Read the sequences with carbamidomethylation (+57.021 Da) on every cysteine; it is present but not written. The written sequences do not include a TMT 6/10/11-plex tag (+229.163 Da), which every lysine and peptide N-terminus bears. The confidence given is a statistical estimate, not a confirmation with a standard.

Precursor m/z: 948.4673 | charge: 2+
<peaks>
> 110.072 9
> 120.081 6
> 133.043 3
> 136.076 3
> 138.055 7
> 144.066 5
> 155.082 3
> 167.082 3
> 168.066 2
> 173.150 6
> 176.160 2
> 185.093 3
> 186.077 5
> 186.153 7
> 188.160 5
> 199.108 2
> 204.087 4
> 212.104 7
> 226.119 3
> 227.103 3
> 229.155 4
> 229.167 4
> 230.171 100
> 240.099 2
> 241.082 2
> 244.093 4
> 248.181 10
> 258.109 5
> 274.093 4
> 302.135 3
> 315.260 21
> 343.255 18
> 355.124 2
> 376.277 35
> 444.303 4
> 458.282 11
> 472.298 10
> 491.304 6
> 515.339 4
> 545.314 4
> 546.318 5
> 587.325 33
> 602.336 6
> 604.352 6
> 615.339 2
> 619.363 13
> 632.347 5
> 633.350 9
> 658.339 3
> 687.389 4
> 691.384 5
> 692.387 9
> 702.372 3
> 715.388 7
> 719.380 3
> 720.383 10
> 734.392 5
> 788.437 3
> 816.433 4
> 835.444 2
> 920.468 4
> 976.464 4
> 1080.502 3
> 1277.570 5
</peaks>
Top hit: IEN(deam)QTCWDQDK
Confidence in the match: very strong
PTMs: deamidation on N3; Precursor mass error: +3.4 ppm; Bonds covered: 10 of 10; Taxon: Mus musculus
Peak labels:
<peaks>
> 110.072 9 [unknown]
> 120.081 6 [unknown]
> 133.043 3 [C(cam) immonium]
> 136.076 3 [unknown]
> 138.055 7 [unknown]
> 144.066 5 [unknown]
> 155.082 3 [unknown]
> 167.082 3 [unknown]
> 168.066 2 [unknown]
> 173.150 6 [unknown]
> 176.160 2 [unknown]
> 185.093 3 [unknown]
> 186.077 5 [unknown]
> 186.153 7 [unknown]
> 188.160 5 [unknown]
> 199.108 2 [unknown]
> 204.087 4 [unknown]
> 212.104 7 [unknown]
> 226.119 3 [unknown]
> 227.103 3 [unknown]
> 229.155 4 [unknown]
> 229.167 4 [unknown]
> 230.171 100 [tag ion]
> 240.099 2 [unknown]
> 241.082 2 [unknown]
> 244.093 4 [unknown]
> 248.181 10 [unknown]
> 258.109 5 [unknown]
> 274.093 4 [unknown]
> 302.135 3 [unknown]
> 315.260 21 [a(1)]
> 343.255 18 [b(1)]
> 355.124 2 [unknown]
> 376.277 35 [y(1)]
> 444.303 4 [a(2)]
> 458.282 11 [unknown]
> 472.298 10 [b(2)]
> 491.304 6 [y(2)]
> 515.339 4 [unknown]
> 545.314 4 [unknown]
> 546.318 5 [unknown]
> 587.325 33 [b(3)]
> 602.336 6 [y(3)-NH3]
> 604.352 6 [unknown]
> 615.339 2 [unknown]
> 619.363 13 [y(3)]
> 632.347 5 [unknown]
> 633.350 9 [unknown]
> 658.339 3 [unknown]
> 687.389 4 [a(4)]
> 691.384 5 [unknown]
> 692.387 9 [unknown]
> 702.372 3 [unknown]
> 715.388 7 [b(4)]
> 719.380 3 [unknown]
> 720.383 10 [unknown]
> 734.392 5 [y(4)]
> 788.437 3 [a(5)]
> 816.433 4 [b(5)]
> 835.444 2 [unknown]
> 920.468 4 [y(5)]
> 976.464 4 [b(6)]
> 1080.502 3 [y(6)]
> 1277.570 5 [b(8)]
</peaks>

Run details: In terms of species, the sample is from Mus musculus. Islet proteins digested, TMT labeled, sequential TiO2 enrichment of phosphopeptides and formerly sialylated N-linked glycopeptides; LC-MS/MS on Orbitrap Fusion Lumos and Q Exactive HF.